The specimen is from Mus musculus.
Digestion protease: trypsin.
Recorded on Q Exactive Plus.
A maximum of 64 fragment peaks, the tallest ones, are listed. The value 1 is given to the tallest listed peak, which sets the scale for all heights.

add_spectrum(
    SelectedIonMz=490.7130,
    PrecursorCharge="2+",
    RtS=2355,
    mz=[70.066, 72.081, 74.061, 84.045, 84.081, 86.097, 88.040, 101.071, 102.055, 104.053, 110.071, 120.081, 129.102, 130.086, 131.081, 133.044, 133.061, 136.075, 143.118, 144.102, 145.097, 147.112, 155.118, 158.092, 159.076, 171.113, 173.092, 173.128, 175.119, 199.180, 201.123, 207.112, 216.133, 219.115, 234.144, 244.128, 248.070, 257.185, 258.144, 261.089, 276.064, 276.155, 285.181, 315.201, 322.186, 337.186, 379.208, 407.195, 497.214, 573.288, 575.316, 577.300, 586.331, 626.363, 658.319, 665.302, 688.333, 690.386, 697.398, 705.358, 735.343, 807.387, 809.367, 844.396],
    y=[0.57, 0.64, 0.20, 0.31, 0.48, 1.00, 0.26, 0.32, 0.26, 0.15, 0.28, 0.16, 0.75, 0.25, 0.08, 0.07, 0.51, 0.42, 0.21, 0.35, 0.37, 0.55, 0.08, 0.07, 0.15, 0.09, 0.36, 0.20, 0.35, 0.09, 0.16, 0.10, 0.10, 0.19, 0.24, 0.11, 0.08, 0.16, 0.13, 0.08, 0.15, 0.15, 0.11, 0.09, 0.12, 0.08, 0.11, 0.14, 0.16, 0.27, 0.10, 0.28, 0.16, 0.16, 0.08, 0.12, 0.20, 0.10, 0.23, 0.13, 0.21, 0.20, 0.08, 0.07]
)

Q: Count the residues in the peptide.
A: Number of residues: 8.

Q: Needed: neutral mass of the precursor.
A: Subtract 1.00728 from the m/z and multiply the result by 2: 979.411 Da.

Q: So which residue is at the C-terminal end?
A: The residue is lysine (K).

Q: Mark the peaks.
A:
  84.045 imm E-H2O
  84.081 imm K-NH3
  86.097 imm L/I
  88.040 a1
  101.071 imm Q
  102.055 imm E
  104.053 imm M
  129.102 y1-H2O
  130.086 y1-NH3
  133.044 imm C(cam)
  147.112 y1
  248.070 a2
  258.144 y2-H2O
  276.064 b2
  276.155 y2
  407.195 y3
  577.300 y5
  688.333 y6-NH3
  705.358 y6

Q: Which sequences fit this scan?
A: DC[Carbamidomethyl]QGLMEK
Chance of being right: 0.99

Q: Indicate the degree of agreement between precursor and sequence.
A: A theoretical m/z of 490.7124 puts the error at +1.2 ppm.

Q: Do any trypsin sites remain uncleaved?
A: Missed sites: 0.

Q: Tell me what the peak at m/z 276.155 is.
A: The peak at m/z 276.155 is y2: the last 2 residues (EK), charge 1+.